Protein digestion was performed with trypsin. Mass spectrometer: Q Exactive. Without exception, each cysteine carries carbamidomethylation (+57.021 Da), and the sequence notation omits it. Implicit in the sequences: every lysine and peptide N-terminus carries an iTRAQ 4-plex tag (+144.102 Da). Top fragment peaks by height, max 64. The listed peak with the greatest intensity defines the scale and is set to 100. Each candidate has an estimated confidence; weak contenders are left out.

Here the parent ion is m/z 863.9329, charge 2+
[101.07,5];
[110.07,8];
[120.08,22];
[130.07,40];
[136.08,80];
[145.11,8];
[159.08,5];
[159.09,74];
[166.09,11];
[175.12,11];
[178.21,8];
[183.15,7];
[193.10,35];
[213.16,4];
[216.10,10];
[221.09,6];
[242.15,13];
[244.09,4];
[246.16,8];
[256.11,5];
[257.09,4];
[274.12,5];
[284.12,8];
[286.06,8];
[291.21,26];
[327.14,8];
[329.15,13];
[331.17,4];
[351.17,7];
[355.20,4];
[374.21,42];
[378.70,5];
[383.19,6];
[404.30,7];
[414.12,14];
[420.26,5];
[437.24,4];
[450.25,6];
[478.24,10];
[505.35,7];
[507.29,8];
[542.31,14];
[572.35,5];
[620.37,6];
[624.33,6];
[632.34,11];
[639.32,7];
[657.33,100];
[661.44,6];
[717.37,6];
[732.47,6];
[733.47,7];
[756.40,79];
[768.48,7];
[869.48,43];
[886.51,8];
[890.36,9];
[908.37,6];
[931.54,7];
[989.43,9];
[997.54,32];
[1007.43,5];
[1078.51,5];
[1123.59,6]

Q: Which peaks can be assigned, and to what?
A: 166.09 -> y1, 329.15 -> y2, 246.16 -> b1, 374.21 -> b2, 542.31 -> b4, 657.33 -> b5, 756.40 -> b6, 869.48 -> b7, 997.54 -> b8, 639.32 -> b5-18, 159.08 -> internal SA, 193.10 -> internal GY-28, 213.16 -> internal VL, 216.10 -> internal SAG, 221.09 -> internal GY, 242.15 -> internal LQ, 256.11 -> internal WS-18, 274.12 -> internal WS, 284.12 -> internal PAD, 383.19 -> internal PADV, 624.33 -> internal PADVLQ, 101.07 -> imm(Q), 120.08 -> imm(F), 136.08 -> imm(Y), 159.09 -> imm(W), 145.11 -> tag ion

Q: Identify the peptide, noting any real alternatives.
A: TQPADVLQWSAGYF
Reliability: near certain, 99%

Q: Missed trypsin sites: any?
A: Count: 0.

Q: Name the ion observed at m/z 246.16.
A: Ion b1 is the peak at m/z 246.16: the first residue (T), charge 1+.

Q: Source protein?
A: Ropporin-1-like protein (Ropn1l, Q9EQ00), residues 33 to 46.